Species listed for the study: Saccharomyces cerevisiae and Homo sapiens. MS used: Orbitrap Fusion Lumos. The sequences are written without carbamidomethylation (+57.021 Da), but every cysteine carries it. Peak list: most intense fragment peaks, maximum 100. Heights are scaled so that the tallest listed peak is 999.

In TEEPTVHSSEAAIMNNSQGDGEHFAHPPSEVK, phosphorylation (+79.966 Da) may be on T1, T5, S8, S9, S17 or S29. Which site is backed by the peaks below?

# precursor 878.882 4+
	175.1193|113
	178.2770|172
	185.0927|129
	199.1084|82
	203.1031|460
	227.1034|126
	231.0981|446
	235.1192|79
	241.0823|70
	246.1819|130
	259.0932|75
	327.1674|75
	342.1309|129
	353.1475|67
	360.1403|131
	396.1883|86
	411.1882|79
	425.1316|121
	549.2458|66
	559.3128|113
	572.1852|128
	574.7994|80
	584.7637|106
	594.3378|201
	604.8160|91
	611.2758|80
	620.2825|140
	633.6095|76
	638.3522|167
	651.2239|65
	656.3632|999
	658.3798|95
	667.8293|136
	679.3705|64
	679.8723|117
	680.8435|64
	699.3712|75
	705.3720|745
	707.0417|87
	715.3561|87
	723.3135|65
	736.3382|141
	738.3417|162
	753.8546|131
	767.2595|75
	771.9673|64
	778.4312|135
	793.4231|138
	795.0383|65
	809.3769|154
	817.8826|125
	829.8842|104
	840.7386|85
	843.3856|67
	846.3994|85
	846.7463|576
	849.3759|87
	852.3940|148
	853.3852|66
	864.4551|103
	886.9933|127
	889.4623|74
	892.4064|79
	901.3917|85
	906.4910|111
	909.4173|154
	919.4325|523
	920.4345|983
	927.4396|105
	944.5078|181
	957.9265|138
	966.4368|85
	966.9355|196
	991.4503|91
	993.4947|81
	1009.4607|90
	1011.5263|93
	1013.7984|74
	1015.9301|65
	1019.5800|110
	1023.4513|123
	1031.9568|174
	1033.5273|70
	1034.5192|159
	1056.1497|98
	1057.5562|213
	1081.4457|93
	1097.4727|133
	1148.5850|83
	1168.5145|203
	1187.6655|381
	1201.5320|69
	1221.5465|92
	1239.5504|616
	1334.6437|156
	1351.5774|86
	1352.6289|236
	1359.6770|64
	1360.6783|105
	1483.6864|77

S17 is the site: TEEPTVHSSEAAIMNNS[+79.9663]QGDGEHFAHPPSEVK. S17 accounts for b12 2+ at 620.2825, b12 at 1239.5504 and b13 at 1352.6289, which S9 cannot do. What is seen for b12 2+ at 620.2825, b12 at 1239.5504 and b13 at 1352.6289 fits S17 and does not fit S8. When tested against b12 2+ at 620.2825, b12 at 1239.5504 and b13 at 1352.6289, the placement at S17 holds and the placement at T5 does not.

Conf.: 99%
Assigned peaks: y2 246.1819; y5 559.3128; y6 656.3632; y7 793.4231; y8 864.4551; y9 1011.5263; y10 1148.5850; y10 2+ 574.7994; y12 1334.6437; y12 2+ 667.8293; y14 2+ 753.8546; y15 2+ 817.8826; y16 2+ 901.3917; b2 231.0981; b3 360.1403; b10 1097.4727; b10 2+ 549.2458; b11 1168.5145; b11 2+ 584.7637; b12 1239.5504; b12 2+ 620.2825; b13 1352.6289; b14 1483.6864; y6-H2O 638.3522; y15-NH3 2+ 809.3769; y16-H3PO4 2+ 852.3940; y17-H3PO4 2+ 909.4173; y18-H3PO4 2+ 966.4368; y19-H3PO4 2+ 1031.9568; b3-H2O 342.1309; b12-H2O 1221.5465; b12-H2O 2+ 611.2758; a2 203.1031; internal PS 185.0927; internal PT 199.1084; internal EP 227.1034; internal HP 235.1192; internal EE-H2O 241.0823; internal EE 259.0932; internal PPSE 411.1882